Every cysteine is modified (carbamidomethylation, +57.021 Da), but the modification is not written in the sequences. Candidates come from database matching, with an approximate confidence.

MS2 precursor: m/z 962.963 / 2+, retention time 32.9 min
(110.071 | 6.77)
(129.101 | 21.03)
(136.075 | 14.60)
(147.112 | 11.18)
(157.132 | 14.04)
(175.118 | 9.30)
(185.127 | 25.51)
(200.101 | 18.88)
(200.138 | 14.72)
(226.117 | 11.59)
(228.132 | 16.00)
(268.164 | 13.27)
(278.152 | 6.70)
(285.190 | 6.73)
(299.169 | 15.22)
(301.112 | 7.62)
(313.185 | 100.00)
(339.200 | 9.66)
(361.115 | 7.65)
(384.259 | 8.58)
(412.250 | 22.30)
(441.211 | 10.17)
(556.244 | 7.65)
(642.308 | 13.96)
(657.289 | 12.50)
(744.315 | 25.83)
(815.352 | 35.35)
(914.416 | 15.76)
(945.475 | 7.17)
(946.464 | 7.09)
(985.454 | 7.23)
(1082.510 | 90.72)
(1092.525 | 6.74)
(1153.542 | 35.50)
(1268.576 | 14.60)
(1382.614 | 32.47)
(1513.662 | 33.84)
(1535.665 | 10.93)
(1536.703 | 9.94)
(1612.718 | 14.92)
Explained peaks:
147.112,y1
278.152,y2
441.211,y3
556.244,y4
657.289,y5
744.315,y6
815.352,y7
914.416,y8
985.454,y9
1082.510,y10
1153.542,y11
1268.576,y12
1382.614,y13
1513.662,y14
1612.718,y15
185.127,b2
313.185,b3
412.250,b4
129.101,y1-H2O
1092.525,b11-H2O
157.132,a2
285.190,a3
384.259,a4
200.101,int(AQ)
200.138,int(QV-CO)
228.132,int(QV)
268.164,int(PAV)
299.169,int(AQV)
301.112,int(NDA)
339.200,int(APAV)
361.115,int(MND)
136.075,Imm-Y
Candidate sequences:
- IAQVMNDAPAVASTDYMK (high)
Mods: none
Molecular formula: C82H133N21O28S2
Matched intensity: 90%
Cleavages seen: 16 of 17
Cleavage: one end was not made by the enzyme
Order not fixed by the main ion series: I1-A2

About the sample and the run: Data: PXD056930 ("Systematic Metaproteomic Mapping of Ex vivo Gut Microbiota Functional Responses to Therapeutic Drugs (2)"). Conditions of this sample: organism: human gut metagenome; material: feces (ex vivo cultured gut microbiota). Digestion protease: trypsin. The fragmentation method was HCD, and the measurements were made on Orbitrap Exploris 480.